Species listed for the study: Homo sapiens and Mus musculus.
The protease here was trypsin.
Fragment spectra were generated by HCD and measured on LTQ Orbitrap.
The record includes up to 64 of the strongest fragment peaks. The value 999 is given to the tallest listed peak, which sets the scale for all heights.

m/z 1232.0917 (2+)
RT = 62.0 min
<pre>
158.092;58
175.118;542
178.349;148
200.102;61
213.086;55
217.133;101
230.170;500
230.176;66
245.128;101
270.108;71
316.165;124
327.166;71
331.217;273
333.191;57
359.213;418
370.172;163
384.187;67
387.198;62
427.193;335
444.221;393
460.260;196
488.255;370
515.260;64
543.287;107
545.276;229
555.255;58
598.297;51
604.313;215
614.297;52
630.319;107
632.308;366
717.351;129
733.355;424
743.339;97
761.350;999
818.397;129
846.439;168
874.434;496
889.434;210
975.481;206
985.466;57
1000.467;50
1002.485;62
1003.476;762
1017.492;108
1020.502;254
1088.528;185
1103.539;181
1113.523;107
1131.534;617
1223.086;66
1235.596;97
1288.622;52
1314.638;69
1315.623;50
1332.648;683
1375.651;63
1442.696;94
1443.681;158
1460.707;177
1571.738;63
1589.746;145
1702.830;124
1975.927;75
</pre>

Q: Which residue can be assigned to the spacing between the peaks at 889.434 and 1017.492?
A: It works out to 128.058, which fits glutamine (Q) (residue mass 128.059).

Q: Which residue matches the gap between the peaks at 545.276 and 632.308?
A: Subtraction gives 87.032, which matches the residue mass of serine (S) (87.032).

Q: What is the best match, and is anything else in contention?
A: (+229.16)-EEGSELEQPFAQATSSVGPDR
Posterior probability: 0.99
Other possibilities: none in contention

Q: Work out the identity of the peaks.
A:
* 158.09 = y1-17
* 175.12 = y1
* 200.10 = internal AQ
* 213.09 = internal PD
* 217.13 = internal PF-28
* 230.17 = tag ion
* 245.13 = internal PF
* 270.11 = internal GPD
* 316.17 = internal PFA
* 331.22 = a1
* 359.21 = b1
* 370.17 = y3-17
* 387.20 = y3
* 427.19 = y4-17
* 444.22 = y4
* 460.26 = a2
* 488.26 = b2
* 515.26 = internal PFAQA
* 543.29 = y5
* 545.28 = b3
* 604.31 = a4
* 614.30 = b4-18
* 630.32 = y6
* 632.31 = b4
* 717.35 = y7
* 733.36 = a5
* 743.34 = b5-18
* 761.35 = b5
* 818.40 = y8
* 846.44 = a6
* 874.43 = b6
* 889.43 = y9
* 975.48 = a7
* 985.47 = b7-18
* 1000.47 = y10-17
* 1003.48 = b7
* 1017.49 = y10
* 1088.53 = y11
* 1103.54 = a8
* 1113.52 = b8-18
* 1131.53 = b8
* 1223.09 = parent-18^2+
* 1235.60 = y12
* 1314.64 = y13-18
* 1315.62 = y13-17
* 1332.65 = y13
* 1375.65 = b10
* 1442.70 = y14-18
* 1443.68 = y14-17
* 1460.71 = y14
* 1571.74 = y15-18
* 1589.75 = y15
* 1702.83 = y16
* 1975.93 = y19

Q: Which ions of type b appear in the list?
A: b1, b2, b3, b4, b5, b6, b7, b8 and b10.

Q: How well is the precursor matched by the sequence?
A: m/z calculated: 1232.0955. Resulting error: -3.1 ppm.

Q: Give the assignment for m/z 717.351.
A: Assignment for m/z 717.351: y7, i.e. the last 7 residues (SSVGPDR), charge 1+.